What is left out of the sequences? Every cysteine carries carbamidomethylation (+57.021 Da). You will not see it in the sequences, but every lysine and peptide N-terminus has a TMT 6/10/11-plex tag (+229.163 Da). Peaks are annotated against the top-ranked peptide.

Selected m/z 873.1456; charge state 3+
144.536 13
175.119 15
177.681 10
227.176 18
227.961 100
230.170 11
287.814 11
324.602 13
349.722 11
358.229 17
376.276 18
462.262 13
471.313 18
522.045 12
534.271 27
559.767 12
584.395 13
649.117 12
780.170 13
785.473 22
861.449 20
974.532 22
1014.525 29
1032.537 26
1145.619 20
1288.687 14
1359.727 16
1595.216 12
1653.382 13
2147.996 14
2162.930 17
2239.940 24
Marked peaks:
- 175.119: y1 +R
- 534.271: y4 +EVM
- 861.449: y7 +LVD
- 974.532: y8 +L
- 1288.687: y11 +SNL
- 1359.727: y12 +A
- 358.229: b1 +Q
- 471.313: b2 +I
- 584.395: b3 +L
- 785.473: b5 +NS
- 1032.537: b7 +CS
- 1145.619: b8 +I
- 1014.525: b7-H2O
- 227.176: int(IL)
- 230.170: cleaved tag
Candidates, best first:
1. QILNSCSIIASNLLLVDEVMR: confident, 99%
Elemental formula: C110[13C]4H198N29[15N]O35S2; Precursor mass error: -1.2 ppm; Intensity explained: 48%; Cleavages seen: 12 of 20; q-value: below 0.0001; From protein: Chaperonin containing TCP1 subunit 6 (CCT6, Q9VXQ5); Taxon: Drosophila melanogaster; Order taken from the database: N4-S5, C6-S7, S11-L13, L15-D17, E18-M20

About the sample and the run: Sample source (organism): Drosophila melanogaster. The sample: material: embryos; time: 18-24 h after egg laying; extract: anti-HA immunoprecipitation; mixed conditions: BRWD3-HA IP and Oregon-R control IP, 3 replicates each. The peptides come from proteins digested with trypsin. Recorded with HCD fragmentation (instrument: Orbitrap Fusion).